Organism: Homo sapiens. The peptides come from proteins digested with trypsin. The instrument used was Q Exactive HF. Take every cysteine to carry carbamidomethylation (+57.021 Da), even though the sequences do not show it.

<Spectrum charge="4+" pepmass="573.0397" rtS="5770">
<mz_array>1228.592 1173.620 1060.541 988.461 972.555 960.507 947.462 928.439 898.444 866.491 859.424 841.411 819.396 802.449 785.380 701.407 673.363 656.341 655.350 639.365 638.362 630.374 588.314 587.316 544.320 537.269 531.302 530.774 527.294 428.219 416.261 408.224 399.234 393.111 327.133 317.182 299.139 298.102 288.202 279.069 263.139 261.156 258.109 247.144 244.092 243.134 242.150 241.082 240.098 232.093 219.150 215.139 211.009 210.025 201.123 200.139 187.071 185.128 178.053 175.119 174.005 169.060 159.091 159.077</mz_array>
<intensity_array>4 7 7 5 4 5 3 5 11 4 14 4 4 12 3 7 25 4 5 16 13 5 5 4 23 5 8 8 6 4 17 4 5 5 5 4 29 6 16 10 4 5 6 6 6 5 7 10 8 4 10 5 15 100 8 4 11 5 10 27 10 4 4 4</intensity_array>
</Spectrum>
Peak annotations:
mz,ion
175.12,y(1)
288.20,y(2)
416.26,y(3)
544.32,y(4)
673.36,y(5)
859.42,y(7)
988.46,y(8)
819.40,b(6)
947.46,b(7)
1060.54,b(8)
530.77,b(8)++
1173.62,b(9)
587.32,b(9)++
399.23,y(3)-NH3
527.29,y(4)-NH3
655.35,y(5)-H2O
656.34,y(5)-NH3
785.38,y(6)-NH3
841.41,y(7)-H2O
928.44,b(15)-H2O++
Candidates, best first:
#1 KFREEEQLLQEGEEQQLR - 90%
Modifications: none; Formula: C97H157N29O35; Calculated monoisotopic mass: 2288.1397 Da; Mass error: -4.4 ppm; Bonds covered: 11 of 17